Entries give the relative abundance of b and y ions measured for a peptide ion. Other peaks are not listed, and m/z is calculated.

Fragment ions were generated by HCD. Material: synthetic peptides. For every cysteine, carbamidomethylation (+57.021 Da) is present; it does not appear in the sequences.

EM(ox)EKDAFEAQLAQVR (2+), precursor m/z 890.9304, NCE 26
m/z 175.119 (240) <y1>
m/z 274.187 (150) <y2>
m/z 277.085 (210) <b2>
m/z 402.246 (260) <y3>
m/z 406.128 (150) <b3>
m/z 473.283 (380) <y4>
m/z 534.223 (100) <b4>
m/z 586.367 (300) <y5>
m/z 649.250 (310) <b5>
m/z 688.370 (470) <y12++>
m/z 714.426 (300) <y6>
m/z 720.287 (260) <b6>
m/z 752.891 (480) <y13++>
m/z 785.463 (669) <y7>
m/z 826.409 (360) <y14++>
m/z 867.355 (170) <b7>
m/z 914.505 (849) <y8>
m/z 996.398 (150) <b8>
m/z 1061.574 (779) <y9>
m/z 1067.435 (80) <b9>
m/z 1132.611 (649) <y10>
m/z 1195.494 (90) <b10>
m/z 1247.638 (999) <y11>
m/z 1308.578 (70) <b11>
m/z 1375.733 (160) <y12>
m/z 1379.615 (50) <b12>
m/z 1504.775 (140) <y13>
m/z 1507.673 (50) <b13>
m/z 1606.742 (80) <b14>

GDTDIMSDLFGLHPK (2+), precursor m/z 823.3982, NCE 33
m/z 147.113 (130) <y1>
m/z 173.056 (180) <b2>
m/z 244.166 (380) <y2>
m/z 274.103 (180) <b3>
m/z 381.224 (340) <y3>
m/z 389.130 (749) <b4>
m/z 494.309 (30) <y4>
m/z 502.214 (380) <b5>
m/z 507.274 (30) <y9++>
m/z 551.330 (220) <y5>
m/z 572.795 (60) <y10++>
m/z 633.255 (70) <b6>
m/z 698.398 (250) <y6>
m/z 811.482 (170) <y7>
m/z 835.314 (30) <b8>
m/z 926.509 (240) <y8>
m/z 1013.541 (769) <y9>
m/z 1144.582 (999) <y10>
m/z 1257.666 (150) <y11>
m/z 1372.693 (60) <y12>
m/z 1402.631 (70) <b13>

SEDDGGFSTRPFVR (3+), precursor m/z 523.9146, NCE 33
m/z 175.119 (80) <y1>
m/z 217.082 (190) <b2>
m/z 332.109 (30) <b3>
m/z 388.232 (10) <y6++>
m/z 431.748 (40) <y7++>
m/z 505.283 (40) <y8++>
m/z 518.309 (60) <y4>
m/z 533.793 (60) <y9++>
m/z 562.304 (490) <y10++>
m/z 619.817 (340) <y11++>
m/z 677.331 (999) <y12++>
m/z 741.852 (50) <y13++>

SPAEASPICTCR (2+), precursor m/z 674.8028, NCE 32
m/z 175.119 (90) <y1>
m/z 185.092 (410) <b2>
m/z 256.129 (400) <b3>
m/z 335.150 (30) <y2>
m/z 385.172 (320) <b4>
m/z 403.686 (90) <y6++>
m/z 436.197 (60) <y3>
m/z 447.202 (20) <y7++>
m/z 456.209 (190) <b5>
m/z 543.241 (60) <b6>
m/z 596.228 (140) <y4>
m/z 631.287 (100) <y11++>
m/z 709.312 (60) <y5>
m/z 806.365 (999) <y6>
m/z 893.397 (729) <y7>
m/z 964.434 (679) <y8>
m/z 1093.476 (350) <y9>
m/z 1164.514 (330) <y10>

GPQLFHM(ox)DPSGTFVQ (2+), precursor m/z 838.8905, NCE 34
m/z 147.076 (999) <y1>
m/z 155.081 (100) <b2>
m/z 246.145 (589) <y2>
m/z 283.140 (300) <b3>
m/z 393.213 (20) <y3>
m/z 396.224 (100) <b4>
m/z 471.711 (80) <b8++>
m/z 520.237 (50) <b9++>
m/z 543.293 (110) <b5>
m/z 563.753 (120) <b10++>
m/z 592.264 (150) <b11++>
m/z 642.788 (290) <b12++>
m/z 680.352 (270) <b6>
m/z 716.322 (50) <b13++>
m/z 735.367 (100) <y7>
m/z 827.387 (140) <b7>
m/z 942.414 (579) <b8>
m/z 1039.467 (20) <b9>
m/z 1126.499 (80) <b10>
m/z 1183.520 (140) <b11>
m/z 1284.568 (210) <b12>
m/z 1431.636 (160) <b13>
m/z 1530.705 (30) <b14>